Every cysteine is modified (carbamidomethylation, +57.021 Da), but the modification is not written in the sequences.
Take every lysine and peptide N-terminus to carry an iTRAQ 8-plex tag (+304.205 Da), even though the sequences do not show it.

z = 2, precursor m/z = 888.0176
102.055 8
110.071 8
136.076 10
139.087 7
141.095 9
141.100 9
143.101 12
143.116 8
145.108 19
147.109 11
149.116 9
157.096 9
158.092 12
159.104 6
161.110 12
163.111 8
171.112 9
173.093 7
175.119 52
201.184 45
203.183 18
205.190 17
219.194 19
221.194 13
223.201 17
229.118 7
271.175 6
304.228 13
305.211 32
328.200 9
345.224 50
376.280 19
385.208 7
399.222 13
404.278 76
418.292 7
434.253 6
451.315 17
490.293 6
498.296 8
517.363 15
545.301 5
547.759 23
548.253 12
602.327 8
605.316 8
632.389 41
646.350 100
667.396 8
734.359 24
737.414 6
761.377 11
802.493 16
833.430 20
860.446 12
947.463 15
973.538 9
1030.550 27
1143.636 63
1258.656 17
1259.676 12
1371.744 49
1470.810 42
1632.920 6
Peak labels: 175.119: y1 +R, 345.224: y3 +GL, 545.301: y5 +AE, 646.350: y6 +T, 761.377: y7 +D, 860.446: y8 +V, 973.538: y9 +L, 1030.550: y10 +G, 1143.636: y11 +L, 1258.656: y12 +D, 1371.744: y13 +L, 404.278: b1 +V, 517.363: b2 +L, 632.389: b3 +D, 802.493: b5 +LG, 158.092: y1-17, 271.175: y2-17, 328.200: y3-17, 376.280: a1, 143.116: internal-LG-28, 171.112: internal-LG, 173.093: internal-TA, 229.118: internal-LD, 385.208: internal-GLVD, 399.222: internal-LDLG, 102.055: immonium E, 305.211: whole tag
Best hit: VLDLGLVDTAEGLR (0.99)
Modified residues: only the fixed ones
Theoretical neutral mass: 1774.0143 Da
Error: +3.6 ppm
Share of listed intensity explained: 58%
Precursor neutral mass: 1774.021 Da
Order not fixed by the main ion series: A10-E11, G12-L13

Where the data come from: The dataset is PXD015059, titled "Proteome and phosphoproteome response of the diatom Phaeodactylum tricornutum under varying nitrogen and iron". The sample material stems from Phaeodactylum tricornutum. Conditions of this sample: material: cells. Enzyme used for proteolysis: trypsin. The instrument in this experiment was LTQ Orbitrap Velos.